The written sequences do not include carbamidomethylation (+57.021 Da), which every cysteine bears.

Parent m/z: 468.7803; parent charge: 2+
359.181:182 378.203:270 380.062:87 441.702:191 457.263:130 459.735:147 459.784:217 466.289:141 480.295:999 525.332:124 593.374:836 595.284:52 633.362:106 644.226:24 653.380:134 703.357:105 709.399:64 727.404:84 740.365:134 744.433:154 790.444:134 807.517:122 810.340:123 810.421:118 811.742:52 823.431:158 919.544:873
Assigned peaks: 480.295 y_4, 593.374 y_5, 807.517 y_6, 457.263 b_3, 653.380 b_5, 790.444 b_6
Possible identities:
* EK(hib)LPVHK 40%
* EK(hib)IPVHK 40%
* another sequence or form 20%
Mass alone cannot separate the I and L versions.

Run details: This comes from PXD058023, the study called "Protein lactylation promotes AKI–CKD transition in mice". Organism of origin: Mus musculus. Recorded for this sample: material: kidney. For digestion, trypsin was used. For these measurements the instrument was timsTOF Pro. Fragment m/z values are singly charged equivalents where a charge could be assigned, and as recorded otherwise.